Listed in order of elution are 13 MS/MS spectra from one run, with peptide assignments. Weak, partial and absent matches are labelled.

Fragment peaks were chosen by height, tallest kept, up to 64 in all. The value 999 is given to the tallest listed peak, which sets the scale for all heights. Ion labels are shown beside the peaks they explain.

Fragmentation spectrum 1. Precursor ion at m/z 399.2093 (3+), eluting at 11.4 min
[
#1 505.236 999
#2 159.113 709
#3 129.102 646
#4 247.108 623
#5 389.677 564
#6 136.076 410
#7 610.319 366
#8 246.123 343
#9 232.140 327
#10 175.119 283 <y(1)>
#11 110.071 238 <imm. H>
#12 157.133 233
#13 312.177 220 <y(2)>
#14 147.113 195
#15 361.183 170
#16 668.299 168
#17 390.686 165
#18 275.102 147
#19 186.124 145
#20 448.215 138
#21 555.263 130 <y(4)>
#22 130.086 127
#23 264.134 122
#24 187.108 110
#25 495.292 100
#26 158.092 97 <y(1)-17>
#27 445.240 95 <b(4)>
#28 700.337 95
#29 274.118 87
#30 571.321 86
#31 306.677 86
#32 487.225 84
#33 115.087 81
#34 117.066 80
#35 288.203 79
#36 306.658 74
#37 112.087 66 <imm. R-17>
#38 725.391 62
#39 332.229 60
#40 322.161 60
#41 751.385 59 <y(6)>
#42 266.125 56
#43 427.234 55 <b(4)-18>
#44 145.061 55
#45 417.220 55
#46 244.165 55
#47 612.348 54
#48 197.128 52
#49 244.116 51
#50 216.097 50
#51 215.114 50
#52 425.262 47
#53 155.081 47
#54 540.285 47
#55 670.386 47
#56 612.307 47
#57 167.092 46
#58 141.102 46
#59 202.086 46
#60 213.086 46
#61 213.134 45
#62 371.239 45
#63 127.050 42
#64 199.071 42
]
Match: KSQTPVQDHR (prob. 50%)

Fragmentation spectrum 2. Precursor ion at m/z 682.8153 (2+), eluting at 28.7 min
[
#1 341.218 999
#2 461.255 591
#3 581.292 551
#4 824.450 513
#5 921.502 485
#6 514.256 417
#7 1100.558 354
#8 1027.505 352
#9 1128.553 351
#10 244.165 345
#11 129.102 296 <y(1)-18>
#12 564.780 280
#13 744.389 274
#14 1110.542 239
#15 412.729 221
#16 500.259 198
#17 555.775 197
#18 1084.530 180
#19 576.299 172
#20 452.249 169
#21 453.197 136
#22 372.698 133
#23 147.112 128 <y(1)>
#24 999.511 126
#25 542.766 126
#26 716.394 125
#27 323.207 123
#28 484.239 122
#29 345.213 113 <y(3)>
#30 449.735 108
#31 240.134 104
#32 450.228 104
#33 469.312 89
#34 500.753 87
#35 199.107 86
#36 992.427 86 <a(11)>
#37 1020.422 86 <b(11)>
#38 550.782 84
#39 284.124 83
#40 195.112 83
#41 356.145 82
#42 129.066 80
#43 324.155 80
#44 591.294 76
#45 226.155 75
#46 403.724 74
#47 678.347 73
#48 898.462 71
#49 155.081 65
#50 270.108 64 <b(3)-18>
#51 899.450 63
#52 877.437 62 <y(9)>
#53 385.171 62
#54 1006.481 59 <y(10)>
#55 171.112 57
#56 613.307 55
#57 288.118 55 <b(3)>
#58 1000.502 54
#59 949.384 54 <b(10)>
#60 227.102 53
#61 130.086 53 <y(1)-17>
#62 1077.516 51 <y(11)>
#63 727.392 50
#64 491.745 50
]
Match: ASEAEAAEPAAPTK with a sodium ion in place of a proton (+21.982 Da); the site is not settled (prob. 40%)

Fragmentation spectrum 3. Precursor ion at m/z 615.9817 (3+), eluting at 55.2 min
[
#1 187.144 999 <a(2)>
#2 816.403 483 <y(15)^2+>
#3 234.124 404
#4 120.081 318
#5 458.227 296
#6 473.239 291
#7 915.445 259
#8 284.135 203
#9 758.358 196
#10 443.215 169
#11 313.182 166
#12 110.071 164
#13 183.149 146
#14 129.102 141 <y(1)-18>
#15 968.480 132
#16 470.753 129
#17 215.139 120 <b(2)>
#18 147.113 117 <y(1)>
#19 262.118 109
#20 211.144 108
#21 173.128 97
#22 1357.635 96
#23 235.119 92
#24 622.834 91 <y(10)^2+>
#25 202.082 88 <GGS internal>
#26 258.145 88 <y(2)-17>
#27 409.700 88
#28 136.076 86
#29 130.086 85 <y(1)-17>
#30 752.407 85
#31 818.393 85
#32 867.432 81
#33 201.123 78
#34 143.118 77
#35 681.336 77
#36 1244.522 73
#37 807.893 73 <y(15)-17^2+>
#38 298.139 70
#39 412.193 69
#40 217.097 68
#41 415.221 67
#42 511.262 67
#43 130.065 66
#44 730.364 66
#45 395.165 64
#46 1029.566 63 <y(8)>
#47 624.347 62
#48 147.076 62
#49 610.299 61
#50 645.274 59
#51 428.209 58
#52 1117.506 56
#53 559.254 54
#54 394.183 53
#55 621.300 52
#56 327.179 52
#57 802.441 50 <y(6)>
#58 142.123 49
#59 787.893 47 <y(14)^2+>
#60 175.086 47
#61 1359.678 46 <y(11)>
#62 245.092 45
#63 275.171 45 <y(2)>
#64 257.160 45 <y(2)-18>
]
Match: TIGGSADSQNLREELQK (prob. 99%)
Formula: C75H128N24O30; Monoisotopic mass: 1844.9228 Da; Precursor error: +0.2 ppm; Backbone bonds with an ion: 8 of 16; Protein: Regulator of G-protein signaling 9-binding protein (RGS9BP, Q8MJG0); Order taken from the database: T1-I2, G4-A6, S8-Q9, N10-L11, R12-L15

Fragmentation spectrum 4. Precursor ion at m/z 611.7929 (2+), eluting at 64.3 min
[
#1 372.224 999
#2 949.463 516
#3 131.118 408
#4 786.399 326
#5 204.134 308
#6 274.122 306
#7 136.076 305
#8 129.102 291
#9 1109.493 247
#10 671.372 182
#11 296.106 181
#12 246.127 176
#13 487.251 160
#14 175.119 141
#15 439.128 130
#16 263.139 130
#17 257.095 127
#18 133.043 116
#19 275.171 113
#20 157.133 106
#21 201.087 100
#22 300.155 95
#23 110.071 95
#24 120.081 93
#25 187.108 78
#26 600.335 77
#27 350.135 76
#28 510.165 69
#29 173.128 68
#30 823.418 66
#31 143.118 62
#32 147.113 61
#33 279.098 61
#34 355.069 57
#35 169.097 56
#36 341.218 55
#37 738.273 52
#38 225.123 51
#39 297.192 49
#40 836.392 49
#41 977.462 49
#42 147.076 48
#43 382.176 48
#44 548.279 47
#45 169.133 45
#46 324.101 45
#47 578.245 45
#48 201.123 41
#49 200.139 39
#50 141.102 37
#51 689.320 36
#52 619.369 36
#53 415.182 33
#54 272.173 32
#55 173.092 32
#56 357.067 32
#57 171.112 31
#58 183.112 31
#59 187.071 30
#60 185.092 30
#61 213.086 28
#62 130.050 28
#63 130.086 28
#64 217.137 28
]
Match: no confident match

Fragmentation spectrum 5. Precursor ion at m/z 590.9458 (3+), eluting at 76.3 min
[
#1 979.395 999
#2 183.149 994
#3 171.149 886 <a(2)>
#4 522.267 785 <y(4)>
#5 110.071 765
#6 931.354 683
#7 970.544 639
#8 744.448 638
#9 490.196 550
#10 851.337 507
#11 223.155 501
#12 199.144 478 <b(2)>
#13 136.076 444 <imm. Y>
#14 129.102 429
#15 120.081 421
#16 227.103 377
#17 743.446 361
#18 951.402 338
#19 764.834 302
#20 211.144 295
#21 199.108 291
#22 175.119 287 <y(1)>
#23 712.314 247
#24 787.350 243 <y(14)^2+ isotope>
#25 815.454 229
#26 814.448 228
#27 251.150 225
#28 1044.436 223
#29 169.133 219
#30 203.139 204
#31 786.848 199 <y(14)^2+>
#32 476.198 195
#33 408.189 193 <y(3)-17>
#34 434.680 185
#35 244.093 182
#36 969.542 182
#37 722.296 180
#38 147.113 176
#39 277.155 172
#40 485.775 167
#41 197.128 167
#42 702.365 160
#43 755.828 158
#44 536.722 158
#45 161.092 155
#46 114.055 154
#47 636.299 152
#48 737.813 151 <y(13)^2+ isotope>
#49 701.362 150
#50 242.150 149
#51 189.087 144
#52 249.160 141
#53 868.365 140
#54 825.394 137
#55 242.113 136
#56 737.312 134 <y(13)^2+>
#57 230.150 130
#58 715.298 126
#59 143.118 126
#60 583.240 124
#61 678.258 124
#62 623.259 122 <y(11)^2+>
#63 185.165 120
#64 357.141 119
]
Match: VVVLDEPTSGVDPYSR + a calcium ion in place of two protons (+37.947 Da) (site open) (prob. 40%)

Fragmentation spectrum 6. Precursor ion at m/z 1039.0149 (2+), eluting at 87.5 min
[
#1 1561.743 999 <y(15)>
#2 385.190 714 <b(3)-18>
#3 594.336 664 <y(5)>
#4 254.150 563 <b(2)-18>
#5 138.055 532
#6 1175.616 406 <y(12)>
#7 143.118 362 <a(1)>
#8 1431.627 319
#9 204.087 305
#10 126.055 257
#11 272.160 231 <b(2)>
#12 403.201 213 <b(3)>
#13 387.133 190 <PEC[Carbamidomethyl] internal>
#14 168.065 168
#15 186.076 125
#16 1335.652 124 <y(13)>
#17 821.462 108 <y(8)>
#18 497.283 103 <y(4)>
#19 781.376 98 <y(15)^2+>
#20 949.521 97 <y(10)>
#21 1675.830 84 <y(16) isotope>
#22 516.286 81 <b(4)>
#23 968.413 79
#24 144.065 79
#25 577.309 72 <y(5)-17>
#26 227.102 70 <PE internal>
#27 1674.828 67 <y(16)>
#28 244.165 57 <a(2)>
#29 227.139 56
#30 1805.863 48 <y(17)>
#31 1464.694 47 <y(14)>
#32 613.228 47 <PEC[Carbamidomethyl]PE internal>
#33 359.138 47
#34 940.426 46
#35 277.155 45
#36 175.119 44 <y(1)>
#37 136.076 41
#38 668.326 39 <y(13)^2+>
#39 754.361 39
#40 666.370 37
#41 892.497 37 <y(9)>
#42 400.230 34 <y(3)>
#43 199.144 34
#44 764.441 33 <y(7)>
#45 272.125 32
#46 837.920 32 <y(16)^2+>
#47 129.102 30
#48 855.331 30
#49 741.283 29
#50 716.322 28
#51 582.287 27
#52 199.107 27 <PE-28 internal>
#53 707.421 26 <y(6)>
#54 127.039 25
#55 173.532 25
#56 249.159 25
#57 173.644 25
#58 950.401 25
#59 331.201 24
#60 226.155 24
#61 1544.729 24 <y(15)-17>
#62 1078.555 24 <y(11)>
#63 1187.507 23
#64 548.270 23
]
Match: [Carbamidomethyl]-LTMLPEC[Carbamidomethyl]PEGAGGLPPPQR (prob. 70%)

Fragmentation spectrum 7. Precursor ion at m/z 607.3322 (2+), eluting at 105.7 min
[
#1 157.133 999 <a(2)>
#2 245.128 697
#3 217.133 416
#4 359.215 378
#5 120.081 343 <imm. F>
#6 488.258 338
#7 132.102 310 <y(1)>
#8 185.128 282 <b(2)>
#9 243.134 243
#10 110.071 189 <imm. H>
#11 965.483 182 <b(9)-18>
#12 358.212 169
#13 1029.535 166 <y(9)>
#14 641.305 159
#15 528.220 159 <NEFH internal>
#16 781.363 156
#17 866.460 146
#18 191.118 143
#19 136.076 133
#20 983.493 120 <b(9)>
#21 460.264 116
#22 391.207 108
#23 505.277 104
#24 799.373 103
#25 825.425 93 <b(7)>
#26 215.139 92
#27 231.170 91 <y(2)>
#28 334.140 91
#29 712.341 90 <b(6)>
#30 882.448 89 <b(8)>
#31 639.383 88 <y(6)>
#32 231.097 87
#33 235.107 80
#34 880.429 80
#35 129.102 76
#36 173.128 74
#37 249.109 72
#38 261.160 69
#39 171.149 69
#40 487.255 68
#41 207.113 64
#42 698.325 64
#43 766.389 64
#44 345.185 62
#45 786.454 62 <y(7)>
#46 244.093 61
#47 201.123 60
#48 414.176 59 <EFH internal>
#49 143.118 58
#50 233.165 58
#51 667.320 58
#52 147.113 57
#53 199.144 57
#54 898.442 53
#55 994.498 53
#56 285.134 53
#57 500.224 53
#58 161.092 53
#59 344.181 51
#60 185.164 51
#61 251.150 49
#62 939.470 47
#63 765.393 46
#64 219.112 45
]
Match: ALNEFHLGTVL (prob. 99%)
Formula: C56H88N14O16; Monoisotopic mass: 1212.6503 Da; Precursor error: -0.4 ppm; Backbone bonds with an ion: 8 of 10; Protein: Prenylcysteine oxidase 1 (PCYOX1, F1N2K1); Order taken from the database: A1-L2, N3-E4

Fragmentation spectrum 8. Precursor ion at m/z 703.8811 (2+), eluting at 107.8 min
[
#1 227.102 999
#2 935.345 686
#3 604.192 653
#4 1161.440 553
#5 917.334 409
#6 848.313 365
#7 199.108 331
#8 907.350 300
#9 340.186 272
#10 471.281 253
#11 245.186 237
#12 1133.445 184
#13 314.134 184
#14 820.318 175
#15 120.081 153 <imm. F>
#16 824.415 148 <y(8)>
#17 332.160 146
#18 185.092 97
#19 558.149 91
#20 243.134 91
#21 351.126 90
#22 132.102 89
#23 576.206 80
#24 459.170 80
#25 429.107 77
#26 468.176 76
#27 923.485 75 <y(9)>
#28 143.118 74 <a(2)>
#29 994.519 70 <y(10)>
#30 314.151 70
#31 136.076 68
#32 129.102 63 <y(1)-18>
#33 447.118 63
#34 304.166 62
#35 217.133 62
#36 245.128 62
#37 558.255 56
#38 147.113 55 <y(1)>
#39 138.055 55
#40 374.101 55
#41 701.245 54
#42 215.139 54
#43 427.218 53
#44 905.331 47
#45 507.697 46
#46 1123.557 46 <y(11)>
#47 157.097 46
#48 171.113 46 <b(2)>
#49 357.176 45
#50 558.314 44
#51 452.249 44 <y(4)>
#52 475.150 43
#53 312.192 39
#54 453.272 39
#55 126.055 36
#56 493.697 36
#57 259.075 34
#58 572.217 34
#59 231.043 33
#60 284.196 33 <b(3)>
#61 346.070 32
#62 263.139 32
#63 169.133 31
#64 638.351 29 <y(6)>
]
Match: GIIEAVGESVSAFK (prob. 90%)
Formula: C63H103N15O21; Monoisotopic mass: 1405.7453 Da; Precursor error: +1.7 ppm; Backbone bonds with an ion: 8 of 13; Protein: Zeta-crystallin (CRYZ, O97764); Order taken from the database: G1-I2, G7-E8, S9-V10, S11-F13

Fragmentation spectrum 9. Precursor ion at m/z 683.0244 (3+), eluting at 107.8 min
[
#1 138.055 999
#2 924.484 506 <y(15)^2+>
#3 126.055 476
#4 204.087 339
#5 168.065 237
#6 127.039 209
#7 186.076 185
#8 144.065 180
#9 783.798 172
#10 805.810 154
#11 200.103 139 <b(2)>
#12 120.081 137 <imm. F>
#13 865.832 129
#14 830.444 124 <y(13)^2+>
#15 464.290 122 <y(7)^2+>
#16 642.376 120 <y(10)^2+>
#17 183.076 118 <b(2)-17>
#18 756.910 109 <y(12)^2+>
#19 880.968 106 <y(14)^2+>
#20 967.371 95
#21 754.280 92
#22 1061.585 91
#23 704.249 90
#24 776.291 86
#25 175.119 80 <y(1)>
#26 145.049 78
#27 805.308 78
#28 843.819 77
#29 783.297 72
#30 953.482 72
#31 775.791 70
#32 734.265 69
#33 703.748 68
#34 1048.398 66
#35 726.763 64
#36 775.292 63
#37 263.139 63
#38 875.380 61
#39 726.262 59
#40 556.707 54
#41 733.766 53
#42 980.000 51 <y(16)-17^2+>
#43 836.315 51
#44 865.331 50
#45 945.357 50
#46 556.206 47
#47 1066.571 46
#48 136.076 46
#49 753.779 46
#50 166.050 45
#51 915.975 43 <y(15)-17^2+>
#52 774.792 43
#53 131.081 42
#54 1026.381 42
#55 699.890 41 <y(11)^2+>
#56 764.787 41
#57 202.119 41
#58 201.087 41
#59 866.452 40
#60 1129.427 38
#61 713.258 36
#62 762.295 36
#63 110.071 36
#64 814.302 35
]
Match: AQSTFNDLQDLREQILR (prob. 99%)
Formula: C87H143N27O30; Monoisotopic mass: 2046.0494 Da; Precursor error: +1.0 ppm; Backbone bonds with an ion: 8 of 16; Order taken from the database: A1-Q2, L8-D10, L11-L16

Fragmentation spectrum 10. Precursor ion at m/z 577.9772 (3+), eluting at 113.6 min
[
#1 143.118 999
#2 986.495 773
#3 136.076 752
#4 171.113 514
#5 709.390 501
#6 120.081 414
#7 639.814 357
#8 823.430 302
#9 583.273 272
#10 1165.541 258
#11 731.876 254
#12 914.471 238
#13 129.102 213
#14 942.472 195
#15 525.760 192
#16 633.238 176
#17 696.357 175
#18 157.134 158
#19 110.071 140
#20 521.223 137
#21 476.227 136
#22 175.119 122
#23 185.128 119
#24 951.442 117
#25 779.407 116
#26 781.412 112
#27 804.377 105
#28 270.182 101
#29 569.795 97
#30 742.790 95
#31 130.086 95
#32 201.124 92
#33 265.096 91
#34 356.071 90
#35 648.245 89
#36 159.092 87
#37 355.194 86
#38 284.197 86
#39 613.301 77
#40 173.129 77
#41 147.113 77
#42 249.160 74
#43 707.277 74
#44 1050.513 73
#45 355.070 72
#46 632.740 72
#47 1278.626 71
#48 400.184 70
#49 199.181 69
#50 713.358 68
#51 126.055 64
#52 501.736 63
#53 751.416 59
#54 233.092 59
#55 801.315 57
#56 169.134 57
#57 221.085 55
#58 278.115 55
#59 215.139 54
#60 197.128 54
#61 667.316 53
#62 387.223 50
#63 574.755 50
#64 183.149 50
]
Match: not identified

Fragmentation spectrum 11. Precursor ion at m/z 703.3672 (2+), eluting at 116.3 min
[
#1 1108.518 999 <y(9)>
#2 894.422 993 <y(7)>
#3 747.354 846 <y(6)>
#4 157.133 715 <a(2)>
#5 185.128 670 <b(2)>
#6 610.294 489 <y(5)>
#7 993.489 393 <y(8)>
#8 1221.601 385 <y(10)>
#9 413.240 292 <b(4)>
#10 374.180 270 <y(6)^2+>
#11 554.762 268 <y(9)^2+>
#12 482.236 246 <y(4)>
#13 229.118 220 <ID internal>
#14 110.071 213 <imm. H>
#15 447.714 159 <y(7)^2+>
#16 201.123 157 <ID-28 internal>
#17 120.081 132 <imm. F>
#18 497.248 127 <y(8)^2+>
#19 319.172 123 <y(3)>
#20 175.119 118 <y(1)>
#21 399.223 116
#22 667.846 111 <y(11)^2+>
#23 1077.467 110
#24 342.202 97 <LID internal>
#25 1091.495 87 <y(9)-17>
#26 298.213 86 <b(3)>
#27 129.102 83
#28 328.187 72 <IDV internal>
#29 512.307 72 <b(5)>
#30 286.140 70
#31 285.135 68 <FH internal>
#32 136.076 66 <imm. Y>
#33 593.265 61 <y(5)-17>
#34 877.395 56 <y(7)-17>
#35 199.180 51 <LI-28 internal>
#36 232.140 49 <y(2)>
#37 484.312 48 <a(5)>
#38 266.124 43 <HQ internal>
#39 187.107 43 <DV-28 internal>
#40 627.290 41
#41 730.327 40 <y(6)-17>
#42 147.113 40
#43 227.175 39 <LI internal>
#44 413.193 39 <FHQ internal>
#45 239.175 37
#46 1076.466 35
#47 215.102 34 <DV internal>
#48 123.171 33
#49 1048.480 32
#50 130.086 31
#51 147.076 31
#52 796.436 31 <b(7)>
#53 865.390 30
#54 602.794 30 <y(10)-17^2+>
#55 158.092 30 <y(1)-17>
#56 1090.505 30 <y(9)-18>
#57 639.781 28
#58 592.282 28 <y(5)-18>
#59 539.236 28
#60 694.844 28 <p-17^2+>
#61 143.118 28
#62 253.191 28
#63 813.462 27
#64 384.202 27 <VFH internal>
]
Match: ALIDVFHQYSGR (prob. 99%)
Formula: C64H96N18O18; Monoisotopic mass: 1404.7150 Da; Precursor error: +3.4 ppm; Backbone bonds with an ion: 11 of 11; Protein: Protein S100-B (S100B, P02638); Order taken from the database: none

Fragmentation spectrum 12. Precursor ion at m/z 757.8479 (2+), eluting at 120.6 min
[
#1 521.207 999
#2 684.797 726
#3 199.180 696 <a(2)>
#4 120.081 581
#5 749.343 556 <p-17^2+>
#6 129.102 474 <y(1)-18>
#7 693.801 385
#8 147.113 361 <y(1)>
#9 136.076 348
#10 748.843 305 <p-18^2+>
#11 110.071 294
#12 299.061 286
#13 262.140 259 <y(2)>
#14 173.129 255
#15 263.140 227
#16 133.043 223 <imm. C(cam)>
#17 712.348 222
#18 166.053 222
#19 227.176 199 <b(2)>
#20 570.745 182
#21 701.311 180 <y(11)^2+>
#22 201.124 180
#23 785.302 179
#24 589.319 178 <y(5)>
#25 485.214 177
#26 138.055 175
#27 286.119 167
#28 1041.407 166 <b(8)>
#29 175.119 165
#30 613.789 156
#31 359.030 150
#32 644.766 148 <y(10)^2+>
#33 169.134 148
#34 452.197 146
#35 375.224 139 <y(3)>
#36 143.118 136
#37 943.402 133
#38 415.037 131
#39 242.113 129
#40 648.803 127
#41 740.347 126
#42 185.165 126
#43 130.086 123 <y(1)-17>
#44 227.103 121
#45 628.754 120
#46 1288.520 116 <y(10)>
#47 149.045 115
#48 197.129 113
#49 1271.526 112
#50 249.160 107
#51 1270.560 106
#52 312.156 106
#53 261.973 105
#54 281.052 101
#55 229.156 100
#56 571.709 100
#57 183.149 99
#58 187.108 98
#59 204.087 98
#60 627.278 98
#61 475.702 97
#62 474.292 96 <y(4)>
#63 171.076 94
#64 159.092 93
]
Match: LIC[Carbamidomethyl]C[Carbamidomethyl]DILDVLDK with a calcium ion in place of two protons (+37.947 Da); the site is not settled (prob. 90%)
Protein: 14-3-3 protein epsilon (YWHAE, P62261)

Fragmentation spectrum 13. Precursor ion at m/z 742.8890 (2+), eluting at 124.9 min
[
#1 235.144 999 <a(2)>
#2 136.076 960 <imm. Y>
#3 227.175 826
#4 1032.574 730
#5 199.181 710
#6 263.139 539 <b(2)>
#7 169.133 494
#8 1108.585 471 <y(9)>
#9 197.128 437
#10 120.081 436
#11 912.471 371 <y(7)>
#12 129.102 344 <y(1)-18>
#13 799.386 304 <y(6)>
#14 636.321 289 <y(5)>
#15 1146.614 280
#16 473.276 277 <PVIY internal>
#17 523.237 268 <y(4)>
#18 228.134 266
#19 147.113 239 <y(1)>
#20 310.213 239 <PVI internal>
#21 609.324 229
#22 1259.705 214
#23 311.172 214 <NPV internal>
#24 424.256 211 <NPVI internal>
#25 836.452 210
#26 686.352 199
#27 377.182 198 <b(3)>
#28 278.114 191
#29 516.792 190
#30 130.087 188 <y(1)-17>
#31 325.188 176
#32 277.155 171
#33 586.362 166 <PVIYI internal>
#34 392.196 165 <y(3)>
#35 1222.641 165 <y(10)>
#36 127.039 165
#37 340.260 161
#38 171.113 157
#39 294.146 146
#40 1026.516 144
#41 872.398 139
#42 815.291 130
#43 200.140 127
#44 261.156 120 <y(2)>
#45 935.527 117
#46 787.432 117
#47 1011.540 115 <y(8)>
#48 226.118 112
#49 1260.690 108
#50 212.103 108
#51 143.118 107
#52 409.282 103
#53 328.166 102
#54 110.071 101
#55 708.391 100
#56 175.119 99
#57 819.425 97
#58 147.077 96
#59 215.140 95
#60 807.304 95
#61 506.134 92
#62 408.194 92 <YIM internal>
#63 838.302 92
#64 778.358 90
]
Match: VYNPVIYIMMNK (prob. 99%)
Formula: C69H109N15O17S2; Monoisotopic mass: 1483.7567 Da; Precursor error: +4.5 ppm; Backbone bonds with an ion: 10 of 11; Protein: Rhodopsin (RHO, P02699); Order taken from the database: V1-Y2

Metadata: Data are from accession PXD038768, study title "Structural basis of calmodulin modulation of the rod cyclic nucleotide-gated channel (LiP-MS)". The sample under study is from Bos taurus. Experimental condition: material: rod outer segment membranes. The proteins were cleaved with trypsin. Which instrument and fragmentation? Orbitrap Exploris 480 and HCD.